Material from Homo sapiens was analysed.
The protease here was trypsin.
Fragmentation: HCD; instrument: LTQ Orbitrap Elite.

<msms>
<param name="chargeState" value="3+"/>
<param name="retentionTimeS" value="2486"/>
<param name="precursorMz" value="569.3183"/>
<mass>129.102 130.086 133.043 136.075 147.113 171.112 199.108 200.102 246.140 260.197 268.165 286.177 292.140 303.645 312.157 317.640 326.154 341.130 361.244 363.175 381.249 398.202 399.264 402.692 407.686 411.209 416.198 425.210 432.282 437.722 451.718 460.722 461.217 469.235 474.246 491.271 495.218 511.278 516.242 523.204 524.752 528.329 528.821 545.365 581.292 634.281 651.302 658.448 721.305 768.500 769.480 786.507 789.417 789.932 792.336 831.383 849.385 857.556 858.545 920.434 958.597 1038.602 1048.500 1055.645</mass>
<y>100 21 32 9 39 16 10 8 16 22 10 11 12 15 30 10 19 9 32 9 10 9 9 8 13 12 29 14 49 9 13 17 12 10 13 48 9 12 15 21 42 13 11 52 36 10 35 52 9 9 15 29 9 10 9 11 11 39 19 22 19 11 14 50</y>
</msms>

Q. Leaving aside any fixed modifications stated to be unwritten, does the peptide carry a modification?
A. Modified: yes (carbamidomethylation on C6).

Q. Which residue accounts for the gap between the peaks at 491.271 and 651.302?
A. The gap amounts to 160.031; the matching residue is cysteine (C) with carbamidomethylation at residue mass 160.031.

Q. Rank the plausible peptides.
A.
* KAGPHC[Carbamidomethyl]PTAQLIATLK [99%]

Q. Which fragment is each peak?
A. 129.102 (y1-H2O), 130.086 (y1-NH3), 133.043 (immonium C(cam)), 147.113 (y1), 171.112 (int PT-CO), 199.108 (int PT), 200.102 (int AQ), 246.140 (b5++), 260.197 (y2), 268.165 (int IAT-H2O), 286.177 (int IAT), 292.140 (int GPH), 317.640 (b6-NH3++), 326.154 (b6++), 361.244 (y3), 363.175 (int AGPH), 398.202 (int PTAQ), 416.198 (b8-H2O++), 425.210 (b8++), 432.282 (y4), 451.718 (b9-H2O++), 460.722 (b9++), 474.246 (b5-NH3), 491.271 (b5), 516.242 (b10-NH3++), 524.752 (b10++), 528.329 (y10++), 545.365 (y5), 581.292 (b11++), 634.281 (b6-NH3), 651.302 (b6), 658.448 (y6), 768.500 (y7-H2O), 769.480 (y7-NH3), 786.507 (y7), 789.417 (y15++), 831.383 (b8-H2O), 857.556 (y8), 920.434 (b9), 958.597 (y9), 1038.602 (y10-NH3), 1048.500 (b10), 1055.645 (y10)

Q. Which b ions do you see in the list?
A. b5, b6, b8, b9, b10 and b11.

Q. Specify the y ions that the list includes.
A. y1, y2, y3, y4, y5, y6, y7, y8, y9, y10 and y15.

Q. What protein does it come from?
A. Platelet factor 4 variant (PF4V1, P10720), residues 65 to 80 (not unique: other genes encoding it, 1).